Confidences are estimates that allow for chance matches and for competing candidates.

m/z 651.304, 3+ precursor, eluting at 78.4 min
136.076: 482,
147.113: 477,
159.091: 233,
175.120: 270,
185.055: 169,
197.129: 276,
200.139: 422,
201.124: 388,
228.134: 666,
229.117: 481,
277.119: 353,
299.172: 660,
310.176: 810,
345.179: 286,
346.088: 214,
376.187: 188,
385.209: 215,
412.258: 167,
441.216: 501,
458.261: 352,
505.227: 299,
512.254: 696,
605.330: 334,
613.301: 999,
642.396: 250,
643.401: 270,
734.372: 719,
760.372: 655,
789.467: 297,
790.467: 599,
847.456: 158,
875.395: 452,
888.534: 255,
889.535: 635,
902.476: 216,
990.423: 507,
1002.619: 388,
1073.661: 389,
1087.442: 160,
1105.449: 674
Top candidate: TKDLFELDDDFTAMYK [99%]
Modified residues: none
Elemental formula: C88H130N18O30S
Monoisotopic mass: 1950.8921 Da
Matched intensity: 61%
Cleavages seen: 13 of 15
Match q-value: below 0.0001
Source protein: Chromatin remodeling regulator CECR2 (Cecr2, E9Q2Z1)
Position in protein: 410-425
Organism: Mus musculus
Neutral mass: 1950.890 Da
Residues the ladder does not order: T1-D3
Fragment ions: 136.076 [Y immonium], 147.113 [y1], 201.124 [int. DL-CO], 229.117 [int. DL], 277.119 [int. FE], 310.176 [y2], 345.179 [b3], 346.088 [int. DDD], 376.187 [int. DLF], 441.216 [y3], 458.261 [b4], 505.227 [int. DLFE], 512.254 [y4], 605.330 [b5], 613.301 [y5], 734.372 [b6], 760.372 [y6], 847.456 [b7], 875.395 [y7], 990.423 [y8], 1087.442 [y9-H2O], 1105.449 [y9]

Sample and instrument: Species of origin: Mus musculus. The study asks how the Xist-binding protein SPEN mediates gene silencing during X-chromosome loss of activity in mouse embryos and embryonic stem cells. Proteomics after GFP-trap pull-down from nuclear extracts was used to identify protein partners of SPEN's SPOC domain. Sample details: material: nuclear extract; extract: GFP-trap immunoprecipitate. Protein digestion was performed with trypsin. MS/MS on Q Exactive HF-X, fragmentation by HCD.